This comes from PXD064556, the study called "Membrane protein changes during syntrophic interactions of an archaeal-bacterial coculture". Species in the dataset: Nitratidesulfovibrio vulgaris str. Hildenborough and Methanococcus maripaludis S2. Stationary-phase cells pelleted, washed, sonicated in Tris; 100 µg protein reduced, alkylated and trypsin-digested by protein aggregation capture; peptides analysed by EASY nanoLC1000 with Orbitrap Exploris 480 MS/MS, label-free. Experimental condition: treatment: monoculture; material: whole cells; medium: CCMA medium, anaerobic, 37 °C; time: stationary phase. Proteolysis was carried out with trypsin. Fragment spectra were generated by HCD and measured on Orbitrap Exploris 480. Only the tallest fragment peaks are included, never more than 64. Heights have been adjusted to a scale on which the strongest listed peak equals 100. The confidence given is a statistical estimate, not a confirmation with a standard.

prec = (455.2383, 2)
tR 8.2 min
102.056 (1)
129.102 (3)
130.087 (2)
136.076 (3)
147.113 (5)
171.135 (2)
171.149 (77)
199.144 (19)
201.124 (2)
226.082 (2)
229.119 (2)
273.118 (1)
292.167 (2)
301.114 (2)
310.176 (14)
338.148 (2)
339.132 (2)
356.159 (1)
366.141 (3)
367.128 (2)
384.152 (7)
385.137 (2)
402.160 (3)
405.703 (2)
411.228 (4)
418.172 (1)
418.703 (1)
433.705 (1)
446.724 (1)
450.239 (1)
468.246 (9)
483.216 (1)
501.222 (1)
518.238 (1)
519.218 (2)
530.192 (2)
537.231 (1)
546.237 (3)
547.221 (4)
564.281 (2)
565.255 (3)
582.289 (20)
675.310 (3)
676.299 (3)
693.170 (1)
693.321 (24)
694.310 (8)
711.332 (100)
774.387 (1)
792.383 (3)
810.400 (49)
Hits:
1) VVENGTYK (confident)
Modifications: none | Precursor error: +1.9 ppm | Matched intensity: 88% | Cleavages seen: 7 of 7 | Protein match: Methenyltetrahydromethanopterin cyclohydrolase (mch, Q6LY02) | Order not fixed by the main ion series: none
Assigned peaks: [(711.332, "y6"), (171.149, "a2"), (810.400, "y7"), (693.321, "y6-H2O"), (582.289, "y5"), (199.144, "b2"), (310.176, "y2"), (468.246, "y4"), (694.310, "y6-NH3"), (147.113, "y1"), (411.228, "y3"), (792.383, "y7-H2O"), (402.160, "ENGT internal"), (129.102, "y1-H2O"), (136.076, "immonium Y"), (229.119, "VE internal"), (405.703, "y7^2+"), (201.124, "VE-CO internal"), (130.087, "y1-NH3"), (301.114, "ENG internal"), (292.167, "y2-H2O"), (564.281, "y5-H2O"), (450.239, "y4-H2O"), (273.118, "NGT internal"), (446.724, "precursor-NH3^2+"), (102.056, "immonium E")]